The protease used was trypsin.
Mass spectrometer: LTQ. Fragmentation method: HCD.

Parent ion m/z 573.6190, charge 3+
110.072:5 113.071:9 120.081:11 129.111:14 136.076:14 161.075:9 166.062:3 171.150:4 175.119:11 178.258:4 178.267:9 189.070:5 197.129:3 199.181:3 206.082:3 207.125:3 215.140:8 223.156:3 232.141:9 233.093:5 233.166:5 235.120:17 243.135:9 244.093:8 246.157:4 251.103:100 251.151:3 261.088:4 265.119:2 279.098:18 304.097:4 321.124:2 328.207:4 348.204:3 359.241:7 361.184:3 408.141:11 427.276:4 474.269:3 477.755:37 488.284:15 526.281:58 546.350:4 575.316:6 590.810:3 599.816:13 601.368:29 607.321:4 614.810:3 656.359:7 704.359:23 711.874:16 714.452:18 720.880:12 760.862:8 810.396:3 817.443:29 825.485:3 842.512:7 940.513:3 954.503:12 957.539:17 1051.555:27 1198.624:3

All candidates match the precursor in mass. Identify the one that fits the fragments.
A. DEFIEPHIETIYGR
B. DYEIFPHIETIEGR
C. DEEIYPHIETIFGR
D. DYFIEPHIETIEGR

B
For the b and y ions, the match counts are 2 for A, 17 for B, 2 for C and 14 for D.

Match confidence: high, 99%
Peak assignments:
251.103	a2
526.281	y9 2+
477.755	y8 2+
817.443	y7
1051.555	y9
704.359	y6
279.098	b2
235.120	int PH
711.874	y12-H2O 2+
136.076	Imm-Y
599.816	y10 2+
720.880	y12 2+
954.503	y8
175.119	y1
120.081	Imm-F
408.141	b3
243.135	int EI
232.141	y2
215.140	int TI
656.359	y11 2+
575.316	y5
110.072	Imm-H
261.088	b2-H2O
197.129	int TI-H2O
251.151	int HI
361.184	y3
474.269	y4
590.810	y10-H2O 2+
1198.624	y10
223.156	int HI-CO
207.125	int PH-CO
348.204	int PHI